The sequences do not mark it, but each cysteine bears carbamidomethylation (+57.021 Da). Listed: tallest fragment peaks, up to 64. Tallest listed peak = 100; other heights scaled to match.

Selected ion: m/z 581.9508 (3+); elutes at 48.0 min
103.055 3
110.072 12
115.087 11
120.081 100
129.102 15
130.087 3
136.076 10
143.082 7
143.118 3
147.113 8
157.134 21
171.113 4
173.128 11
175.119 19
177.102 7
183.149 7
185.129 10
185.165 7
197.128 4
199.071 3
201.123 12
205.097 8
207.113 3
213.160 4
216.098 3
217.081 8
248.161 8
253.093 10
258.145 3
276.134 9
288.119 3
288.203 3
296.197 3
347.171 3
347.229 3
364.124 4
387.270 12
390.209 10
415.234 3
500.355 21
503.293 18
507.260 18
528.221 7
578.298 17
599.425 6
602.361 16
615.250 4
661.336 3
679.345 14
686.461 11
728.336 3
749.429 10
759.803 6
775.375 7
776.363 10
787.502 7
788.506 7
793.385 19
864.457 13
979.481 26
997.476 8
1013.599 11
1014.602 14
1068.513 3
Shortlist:
  AAFGLSEAGFNTACVTK (almost certain, 99%)
Mods: only the fixed ones
Precursor mass error: +0.5 ppm
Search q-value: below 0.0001
Observed mass: 1742.831 Da
Order taken from the database: F3-G4, L5-E7, G9-F10
Assignments: 120.081 imm. F; 793.385 y7; 507.260 y4; 578.298 y5; 129.102 y1-H2O; 679.345 y6; 201.123 LS internal; 115.087 a2; 173.128 LS-CO internal; 776.363 y7-NH3; 276.134 AFG internal; 248.161 y2; 147.113 y1; 997.476 y9; 217.081 SE internal; 205.097 FG internal; 177.102 FG-CO internal; 775.375 y7-H2O; 143.082 b2; 171.113 GL internal; 288.119 SEA internal; 258.145 GLS internal; 1068.513 y10; 347.229 y3; 143.118 GL-CO internal; 130.087 y1-NH3; 216.098 NT internal; 347.171 b4; 661.336 y6-H2O; 199.071 SE-H2O internal

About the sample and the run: Conditions of this sample: material: SDS-PAGE gel band of immunoprecipitate; treatment: immunoprecipitation with monoclonal antibody; extract: antibody pull-down, in-gel digest. Proteins were subjected to digestion with trypsin. Fragmentation: HCD.